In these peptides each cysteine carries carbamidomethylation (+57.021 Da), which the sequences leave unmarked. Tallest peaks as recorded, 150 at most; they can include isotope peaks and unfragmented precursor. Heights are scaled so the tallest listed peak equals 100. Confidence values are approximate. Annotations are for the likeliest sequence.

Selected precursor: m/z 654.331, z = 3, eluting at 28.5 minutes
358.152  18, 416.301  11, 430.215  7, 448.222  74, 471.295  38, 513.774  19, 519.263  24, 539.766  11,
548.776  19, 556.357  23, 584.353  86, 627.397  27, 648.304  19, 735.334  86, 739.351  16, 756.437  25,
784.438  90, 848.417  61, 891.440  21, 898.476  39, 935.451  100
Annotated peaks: y3 +WS(fo)K (448.222), y4 +A (519.263), y5 +E (648.304), y6 +S (735.334), y7 +L (848.417), y8 +S (935.451), b6 (584.353), b8 +AE (784.438), b9 +N (898.476), b10²⁺ +Q (513.774), y3-H2O (430.215), b11-NH3²⁺ (548.776), a6 (556.357), a8 (756.437)
Call: RVSAGLAENQSLSEAWS(fo)K (highly likely)
Mods: formylation on S17
Molecular formula: C83H133N25O30
Bonds covered: 9 of 17
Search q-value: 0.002
Protein's organism: Arabidopsis thaliana
Precursor neutral mass: 1959.971 Da

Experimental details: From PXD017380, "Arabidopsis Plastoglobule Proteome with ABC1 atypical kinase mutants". Sample species: Arabidopsis thaliana. Experimental condition: strain: Col-0; time: 2.5 weeks growth; medium: soil, 16 hour photoperiod. The protease used was trypsin. The data come from Q Exactive.